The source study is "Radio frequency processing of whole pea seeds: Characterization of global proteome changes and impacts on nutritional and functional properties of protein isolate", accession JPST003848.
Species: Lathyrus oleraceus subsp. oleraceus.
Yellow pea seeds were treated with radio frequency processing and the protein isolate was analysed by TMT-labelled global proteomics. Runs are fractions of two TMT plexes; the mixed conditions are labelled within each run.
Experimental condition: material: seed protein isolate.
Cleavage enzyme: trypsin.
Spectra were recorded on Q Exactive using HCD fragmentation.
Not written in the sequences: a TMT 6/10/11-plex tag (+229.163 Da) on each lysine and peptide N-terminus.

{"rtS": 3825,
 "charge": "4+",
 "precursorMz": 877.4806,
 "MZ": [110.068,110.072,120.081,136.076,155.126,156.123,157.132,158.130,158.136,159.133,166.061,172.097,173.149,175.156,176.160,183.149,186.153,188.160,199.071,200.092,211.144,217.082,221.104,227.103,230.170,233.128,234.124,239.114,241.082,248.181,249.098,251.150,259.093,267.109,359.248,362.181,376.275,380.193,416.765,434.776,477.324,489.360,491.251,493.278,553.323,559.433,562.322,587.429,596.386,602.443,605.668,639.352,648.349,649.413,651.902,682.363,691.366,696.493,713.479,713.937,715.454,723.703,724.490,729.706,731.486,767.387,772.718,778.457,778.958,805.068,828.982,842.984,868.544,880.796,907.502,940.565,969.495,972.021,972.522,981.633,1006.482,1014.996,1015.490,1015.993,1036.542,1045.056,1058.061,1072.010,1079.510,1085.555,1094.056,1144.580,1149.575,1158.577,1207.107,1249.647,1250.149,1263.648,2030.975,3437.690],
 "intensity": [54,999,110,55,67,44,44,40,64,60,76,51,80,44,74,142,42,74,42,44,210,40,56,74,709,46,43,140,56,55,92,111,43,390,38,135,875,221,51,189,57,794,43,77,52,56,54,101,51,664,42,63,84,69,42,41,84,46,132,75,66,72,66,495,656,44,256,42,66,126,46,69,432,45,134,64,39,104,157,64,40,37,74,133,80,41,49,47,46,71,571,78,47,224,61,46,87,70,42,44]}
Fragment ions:
110.072: imm H
183.149: internal PL-CO
199.071: internal SE-H2O
211.144: internal PL
217.082: internal SE
227.103: internal EP
230.170: tag ion
239.114: internal HE-CO
241.082: internal EE-H2O
249.098: internal HE-H2O
251.150: internal IH
259.093: internal EE
267.109: internal HE
359.248: y1-NH3
362.181: internal IHE-H2O
376.275: y1
380.193: internal IHE
434.776: y5++
489.360: y2
493.278: internal LIHE
559.433: a1
562.322: b8+++
587.429: b1
596.386: y8++
602.443: y3
648.349: b10+++
649.413: b5++
651.902: y9-H2O++
691.366: b11+++
696.493: a2
713.479: y4-H2O
713.937: b6++
724.490: b2
729.706: b12+++
731.486: y4
772.718: b13+++
778.457: b7++
778.958: b7++ isotope
805.068: b14+++
842.984: b8++
868.544: y5
907.502: b9++
940.565: b4
972.021: b10++
972.522: b10++ isotope
981.633: y6
1036.542: b11++
1085.555: b12-NH3++
1094.056: b12++
1149.575: b13-H2O++
1158.577: b13++
1207.107: b14++
1263.648: b15++
Possible sequences:
1. KHSEKEEEEEEDEPLIHEIIK (99%)
Mods: only the fixed ones
Share of listed intensity explained: 80%
Cleavages seen: 19 of 20
Species: Pisum sativum
Observed mass: 3505.893 Da